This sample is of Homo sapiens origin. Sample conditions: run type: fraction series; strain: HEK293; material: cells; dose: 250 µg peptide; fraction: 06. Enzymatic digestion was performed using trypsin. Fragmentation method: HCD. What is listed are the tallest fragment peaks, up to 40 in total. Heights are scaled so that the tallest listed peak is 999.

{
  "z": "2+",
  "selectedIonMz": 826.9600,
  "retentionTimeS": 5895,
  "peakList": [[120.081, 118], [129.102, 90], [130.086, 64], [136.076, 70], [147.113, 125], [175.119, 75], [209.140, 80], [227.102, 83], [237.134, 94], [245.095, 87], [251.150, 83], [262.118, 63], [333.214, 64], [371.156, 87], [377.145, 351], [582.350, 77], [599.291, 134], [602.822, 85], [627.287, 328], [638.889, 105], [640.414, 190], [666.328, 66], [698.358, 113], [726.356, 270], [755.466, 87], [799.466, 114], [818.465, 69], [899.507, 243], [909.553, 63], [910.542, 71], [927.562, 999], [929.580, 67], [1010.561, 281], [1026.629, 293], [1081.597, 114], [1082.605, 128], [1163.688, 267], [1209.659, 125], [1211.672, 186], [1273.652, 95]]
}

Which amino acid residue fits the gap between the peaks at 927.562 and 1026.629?
The gap comes to 99.067. The residue that fits is valine (V), residue mass 99.068.

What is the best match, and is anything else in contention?
- FNDIHVPVRLESVK | 99%

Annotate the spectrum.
{"F immonium": 120.081, "y1-H2O": 129.102, "y1-NH3": 130.086, "y1": 147.113, "HV-CO internal": 209.140, "HV internal": 237.134, "b2-NH3": 245.095, "IH internal": 251.150, "b2": 262.118, "y3": 333.214, "b3": 377.145, "y10++": 582.350, "a5": 599.291, "b5": 627.287, "y11++": 638.889, "a6": 698.358, "b6": 726.356, "y8-H2O": 909.553, "y8-NH3": 910.542, "y8": 927.562, "y9": 1026.629, "y10": 1163.688}

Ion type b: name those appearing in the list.
b2, b3, b5 and b6.

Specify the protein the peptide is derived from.
Sister chromatid cohesion protein PDS5 homolog A (PDS5A, Q29RF7), residues 332 to 345.

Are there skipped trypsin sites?
1 found, after R9.

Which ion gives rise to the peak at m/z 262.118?
It is b2 at m/z 262.118: the first 2 residues (FN), charge 1+.